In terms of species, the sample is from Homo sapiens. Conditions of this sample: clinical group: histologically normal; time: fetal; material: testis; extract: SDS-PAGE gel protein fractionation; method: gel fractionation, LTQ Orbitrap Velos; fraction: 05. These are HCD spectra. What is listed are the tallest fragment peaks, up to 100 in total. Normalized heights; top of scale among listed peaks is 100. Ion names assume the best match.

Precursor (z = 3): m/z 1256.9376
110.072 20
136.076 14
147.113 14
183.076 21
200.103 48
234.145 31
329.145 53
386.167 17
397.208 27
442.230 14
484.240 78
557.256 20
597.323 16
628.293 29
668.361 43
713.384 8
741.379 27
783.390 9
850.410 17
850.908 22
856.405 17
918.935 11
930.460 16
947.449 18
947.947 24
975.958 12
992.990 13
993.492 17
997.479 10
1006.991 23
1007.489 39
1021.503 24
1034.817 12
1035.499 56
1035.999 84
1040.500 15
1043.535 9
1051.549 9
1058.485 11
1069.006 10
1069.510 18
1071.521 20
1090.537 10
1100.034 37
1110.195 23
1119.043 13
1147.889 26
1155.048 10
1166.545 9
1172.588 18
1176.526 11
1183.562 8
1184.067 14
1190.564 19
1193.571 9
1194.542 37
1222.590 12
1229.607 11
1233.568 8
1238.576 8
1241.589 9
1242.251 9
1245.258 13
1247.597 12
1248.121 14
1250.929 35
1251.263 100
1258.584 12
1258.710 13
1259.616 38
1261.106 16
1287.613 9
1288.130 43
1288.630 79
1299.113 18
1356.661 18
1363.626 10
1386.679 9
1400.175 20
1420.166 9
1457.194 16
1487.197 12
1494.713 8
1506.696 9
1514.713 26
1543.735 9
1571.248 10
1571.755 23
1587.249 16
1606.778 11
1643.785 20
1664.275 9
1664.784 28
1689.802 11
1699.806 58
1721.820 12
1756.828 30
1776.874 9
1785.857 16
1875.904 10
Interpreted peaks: 1229.607 is y11 | 1756.828 is y16 | 947.449 is y17++ +H | 975.958 is y18++ +G | 1069.006 is y20++ +SV | 1288.130 is y24++ | 1356.661 is y25++ +H | 1400.175 is y26++ +S | 1457.194 is y27++ +N | 1514.713 is y28++ +D | 1571.248 is y29++ +L | 1606.778 is y30++ +A | 1664.275 is y31++ +D | 1190.564 is y33+++ +EL | 200.103 is b2 +AQ | 329.145 is b3 +E | 442.230 is b4 +L | 557.256 is b5 +D | 628.293 is b6 +A | 741.379 is b7 +L | 856.405 is b8 +D | 1194.542 is b11 +NSH | 1875.904 is b18 | 1006.991 is b19++ +H | 183.076 is b2-NH3 | 1176.526 is b11-H2O | 1155.048 is b22-NH3++ | 713.384 is a7 | 1166.545 is a11 | 1250.929 is precursor-H2O+++ | 1251.263 is precursor-NH3+++ | 110.072 is immonium H | 136.076 is immonium Y | 947.947 is y17++ iso1 | 1007.489 is b19++ iso1 | 1069.510 is y20++ iso1 | 1288.630 is y24++ iso1 | 1571.755 is y29++ iso1 | 1664.784 is y31++ iso1
Plausible peptides:
1. AQELDALDNSHPIEVSVGHPSEVDEIFDAISYSKG (90%)
PTMs: none
Chemical formula: C164H250N42O60
Matched intensity: 46%
Bond coverage: 15 of 34
Neutral mass: 3767.791 Da
Order taken from the database: A1-Q2, P12-V15, S16-V17, P20-D24, E25-G35